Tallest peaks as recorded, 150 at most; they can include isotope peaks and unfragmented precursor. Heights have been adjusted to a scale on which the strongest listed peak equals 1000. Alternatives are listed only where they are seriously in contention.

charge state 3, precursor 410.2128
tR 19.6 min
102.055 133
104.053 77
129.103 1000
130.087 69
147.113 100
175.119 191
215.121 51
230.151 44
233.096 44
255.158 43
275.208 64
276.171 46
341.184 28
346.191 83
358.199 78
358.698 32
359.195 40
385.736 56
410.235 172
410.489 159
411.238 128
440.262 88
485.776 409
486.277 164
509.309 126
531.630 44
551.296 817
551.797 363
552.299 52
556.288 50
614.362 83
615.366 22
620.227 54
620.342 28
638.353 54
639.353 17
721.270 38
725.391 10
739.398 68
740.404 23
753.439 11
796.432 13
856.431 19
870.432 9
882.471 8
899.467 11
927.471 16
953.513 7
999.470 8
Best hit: TKEMTESFKK
How sure: high
Precursor mass error: -0.3 ppm
Matched intensity: 37%
Source protein: E3 SUMO-protein ligase RanBP2 (Ranbp2, Q9ERU9)
Precursor neutral mass: 1227.617 Da
Labelled peaks: 147.113 is y1, 275.208 is y2, 509.309 is y4, 255.158 is y4++, 638.353 is y5, 739.398 is y6, 870.432 is y7, 230.151 is b2, 359.195 is b3, 129.103 is y1-H2O, 130.087 is y1-NH3, 620.342 is y5-H2O, 341.184 is b3-H2O, 102.055 is E immonium, 104.053 is M immonium, 639.353 is y5 isotope, 740.404 is y6 isotope

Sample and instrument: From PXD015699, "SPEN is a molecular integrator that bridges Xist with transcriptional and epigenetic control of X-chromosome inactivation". organism=Mus musculus. Experimental condition: material: nuclear extract; extract: GFP-trap immunoprecipitate. Digestion: trypsin. Which instrument and fragmentation? Q Exactive HF-X and HCD.